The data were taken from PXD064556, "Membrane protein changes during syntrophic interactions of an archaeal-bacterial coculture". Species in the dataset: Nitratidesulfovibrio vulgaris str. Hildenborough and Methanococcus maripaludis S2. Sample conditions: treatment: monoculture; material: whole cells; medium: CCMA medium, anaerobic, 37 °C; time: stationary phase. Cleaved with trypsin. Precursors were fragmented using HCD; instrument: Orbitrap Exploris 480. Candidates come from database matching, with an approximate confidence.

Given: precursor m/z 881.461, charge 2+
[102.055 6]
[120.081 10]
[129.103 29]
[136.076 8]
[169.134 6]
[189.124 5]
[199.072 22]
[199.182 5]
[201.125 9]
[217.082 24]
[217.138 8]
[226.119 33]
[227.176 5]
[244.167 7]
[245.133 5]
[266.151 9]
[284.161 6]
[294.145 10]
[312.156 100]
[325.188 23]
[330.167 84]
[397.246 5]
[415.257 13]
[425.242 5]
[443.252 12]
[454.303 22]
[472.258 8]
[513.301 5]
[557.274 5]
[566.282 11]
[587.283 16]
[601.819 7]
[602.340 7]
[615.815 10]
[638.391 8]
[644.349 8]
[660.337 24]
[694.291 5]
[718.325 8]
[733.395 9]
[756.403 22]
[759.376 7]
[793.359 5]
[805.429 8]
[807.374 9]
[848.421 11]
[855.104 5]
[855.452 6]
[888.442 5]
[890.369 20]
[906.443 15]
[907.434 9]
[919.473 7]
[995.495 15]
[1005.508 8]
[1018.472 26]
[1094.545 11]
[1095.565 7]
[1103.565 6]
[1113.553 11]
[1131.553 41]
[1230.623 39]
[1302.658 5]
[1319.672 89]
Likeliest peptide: ESLLPQVFDMGDKLVA
How sure: confident
Mods: none
Chemical formula: C79H128N18O25S
Bonds covered: 7 of 15
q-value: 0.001
From protein: 5-formaminoimidazole-4-carboxamide-1-(beta)-D-ribofuranosyl 5'-monophosphate synthetase (purP, Q6LXH8)
Location: 265-280
Protein's organism: Methanococcus maripaludis
Neutral mass: 1760.907 Da
Order taken from the database: E1-S2, P5-V7, M10-L14, V15-A16
Fragment assignments: 312.16 [b3-H2O]; 1319.67 [y12]; 330.17 [b3]; 226.12 [PQ internal]; 217.08 [b2]; 660.34 [y12^2]; 325.19 [PQV internal]; 199.07 [b2-H2O]; 587.28 [PQVFD internal]; 995.50 [y9]; 415.26 [a4]; 443.25 [b4]; 848.42 [y8]; 120.08 [imm F]; 201.13 [SL internal]; 733.40 [y7]; 718.33 [PQVFDM internal]; 472.26 [PQVF internal]; 102.06 [a1]; 199.18 [LL-CO internal]; 189.12 [y2]; 1302.66 [y12-NH3]; 425.24 [b4-H2O]; 227.18 [LL internal]